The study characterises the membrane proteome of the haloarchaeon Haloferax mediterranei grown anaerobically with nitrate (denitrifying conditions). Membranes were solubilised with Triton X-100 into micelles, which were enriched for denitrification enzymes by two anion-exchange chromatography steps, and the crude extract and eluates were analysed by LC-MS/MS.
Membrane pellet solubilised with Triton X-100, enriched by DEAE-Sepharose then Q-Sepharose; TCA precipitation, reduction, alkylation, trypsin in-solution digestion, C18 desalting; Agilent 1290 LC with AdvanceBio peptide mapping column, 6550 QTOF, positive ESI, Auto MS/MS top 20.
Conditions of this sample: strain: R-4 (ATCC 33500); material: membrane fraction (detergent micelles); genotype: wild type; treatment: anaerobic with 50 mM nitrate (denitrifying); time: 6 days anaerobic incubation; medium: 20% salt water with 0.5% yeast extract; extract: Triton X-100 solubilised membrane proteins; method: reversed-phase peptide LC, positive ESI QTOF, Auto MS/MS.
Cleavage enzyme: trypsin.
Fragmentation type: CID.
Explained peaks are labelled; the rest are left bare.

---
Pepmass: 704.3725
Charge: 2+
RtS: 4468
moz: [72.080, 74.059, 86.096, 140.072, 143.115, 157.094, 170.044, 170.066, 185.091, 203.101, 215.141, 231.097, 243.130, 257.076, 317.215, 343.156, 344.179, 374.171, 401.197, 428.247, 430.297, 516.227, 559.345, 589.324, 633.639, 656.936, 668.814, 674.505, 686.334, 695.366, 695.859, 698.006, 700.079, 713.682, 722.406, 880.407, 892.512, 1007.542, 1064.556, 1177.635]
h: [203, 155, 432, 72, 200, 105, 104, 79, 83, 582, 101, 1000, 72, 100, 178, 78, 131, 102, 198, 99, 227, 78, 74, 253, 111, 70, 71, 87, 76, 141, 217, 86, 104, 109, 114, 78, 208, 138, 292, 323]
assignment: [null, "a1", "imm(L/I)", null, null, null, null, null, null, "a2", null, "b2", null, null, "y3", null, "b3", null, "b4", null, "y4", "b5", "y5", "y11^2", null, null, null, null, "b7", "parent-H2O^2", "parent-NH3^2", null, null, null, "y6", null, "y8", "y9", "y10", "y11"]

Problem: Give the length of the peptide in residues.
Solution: Number of residues: 13.

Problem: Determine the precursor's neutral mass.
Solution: M = (m/z − 1.00728) × 2 = 1406.730 Da.

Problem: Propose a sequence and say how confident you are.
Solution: TELGDGIYEIGLK (high)

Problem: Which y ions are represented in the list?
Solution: y3, y4, y5, y6, y8, y9, y10 and y11.

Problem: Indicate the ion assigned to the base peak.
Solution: m/z 231.097, ion b2, the first 2 residues (TE), charge 1+.

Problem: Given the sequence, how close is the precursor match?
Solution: The calculated value is m/z 704.3719, and the resulting error is +0.8 ppm.

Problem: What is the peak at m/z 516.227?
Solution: m/z 516.227 is identified as b5, representing the first 5 residues (TELGD), charge 1+.